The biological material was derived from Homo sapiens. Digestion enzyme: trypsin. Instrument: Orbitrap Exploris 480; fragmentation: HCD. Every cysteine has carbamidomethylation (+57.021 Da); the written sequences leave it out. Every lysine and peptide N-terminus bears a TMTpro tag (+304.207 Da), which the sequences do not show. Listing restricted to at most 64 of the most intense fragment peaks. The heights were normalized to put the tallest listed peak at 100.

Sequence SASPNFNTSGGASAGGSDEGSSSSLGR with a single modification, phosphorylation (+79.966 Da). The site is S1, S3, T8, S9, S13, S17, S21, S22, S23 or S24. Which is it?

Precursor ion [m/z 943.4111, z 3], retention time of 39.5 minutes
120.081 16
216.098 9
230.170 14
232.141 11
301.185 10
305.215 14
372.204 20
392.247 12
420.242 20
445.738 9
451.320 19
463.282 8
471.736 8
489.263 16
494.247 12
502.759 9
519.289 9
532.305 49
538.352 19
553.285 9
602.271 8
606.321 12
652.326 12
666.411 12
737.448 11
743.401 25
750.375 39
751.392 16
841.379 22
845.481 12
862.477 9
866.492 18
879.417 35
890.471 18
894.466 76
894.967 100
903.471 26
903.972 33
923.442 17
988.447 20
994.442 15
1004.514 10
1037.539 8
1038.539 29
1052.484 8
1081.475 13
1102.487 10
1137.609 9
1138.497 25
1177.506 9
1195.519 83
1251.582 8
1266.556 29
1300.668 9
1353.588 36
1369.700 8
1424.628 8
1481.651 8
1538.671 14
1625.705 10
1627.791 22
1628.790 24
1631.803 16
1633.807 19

It is on S3, making the peptide SAS(+79.97)PNFNTSGGASAGGSDEGSSSSLGR. When tested against b1 at 392.247 and b2 at 463.282, the placement at S3 holds and the placement at S1 does not. On the basis of b5 at 841.379, b6 at 988.447 and b7 at 1102.487, the site that fits is S3, not T8. A fit to b5 at 841.379, b6 at 988.447 and b7 at 1102.487 is obtained with S3 and not with S9.

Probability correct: 99%
Annotated peaks: 120.081 -> F immonium; 216.098 -> internal-NT; 232.141 -> y2; 305.215 -> cleaved tag; 392.247 -> b1; 463.282 -> b2; 519.289 -> y5; 532.305 -> b3-H3PO4; 606.321 -> y6; 743.401 -> b5-H3PO4; 750.375 -> y8; 841.379 -> b5; 879.417 -> y9; 890.471 -> b6-H3PO4; 988.447 -> b6; 994.442 -> y10; 1004.514 -> b7-H3PO4; 1081.475 -> y11; 1102.487 -> b7; 1138.497 -> y12; 1177.506 -> y13-H2O; 1195.519 -> y13; 1266.556 -> y14; 1353.588 -> y15; 1424.628 -> y16; 1481.651 -> y17; 1538.671 -> y18; 1625.705 -> y19